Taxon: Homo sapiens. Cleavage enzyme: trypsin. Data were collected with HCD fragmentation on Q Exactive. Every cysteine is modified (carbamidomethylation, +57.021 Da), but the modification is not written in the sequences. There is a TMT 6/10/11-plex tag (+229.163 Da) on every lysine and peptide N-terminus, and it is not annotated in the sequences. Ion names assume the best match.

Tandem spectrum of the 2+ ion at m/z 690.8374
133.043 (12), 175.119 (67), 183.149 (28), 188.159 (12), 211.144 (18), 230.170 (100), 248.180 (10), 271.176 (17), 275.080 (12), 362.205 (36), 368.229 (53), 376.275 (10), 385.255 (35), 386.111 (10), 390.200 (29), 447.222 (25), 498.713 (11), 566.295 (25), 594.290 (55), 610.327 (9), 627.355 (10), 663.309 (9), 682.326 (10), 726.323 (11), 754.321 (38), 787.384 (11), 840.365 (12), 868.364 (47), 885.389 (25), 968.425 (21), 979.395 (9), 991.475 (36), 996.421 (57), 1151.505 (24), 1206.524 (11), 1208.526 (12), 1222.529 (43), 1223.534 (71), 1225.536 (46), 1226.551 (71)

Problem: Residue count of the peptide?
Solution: Length: 9 residues.

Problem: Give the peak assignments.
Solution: 175.12 is y1 +R, 385.26 is y3 +PI, 627.36 is y5 +NQ, 787.38 is y6 +C, 991.48 is y8 +GF, 390.20 is b1 +C, 447.22 is b2 +G, 594.29 is b3 +F, 754.32 is b4 +C, 868.36 is b5 +N, 996.42 is b6 +Q, 271.18 is y2-17, 368.23 is y3-17, 610.33 is y5-17, 979.40 is b6-17, 362.21 is a1, 566.30 is a3, 726.32 is a4, 840.37 is a5, 968.43 is a6, 682.33 is parent-17^2+, 183.15 is internal PI-28, 211.14 is internal PI, 275.08 is internal CN, 133.04 is imm C(cam), 230.17 is intact tag

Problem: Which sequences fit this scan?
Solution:
1. CGFCNQPIR [near certain, 99%]

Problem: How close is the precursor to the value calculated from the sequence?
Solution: The calculated value is m/z 690.8393, and the resulting error is -2.8 ppm.

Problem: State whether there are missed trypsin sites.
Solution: No.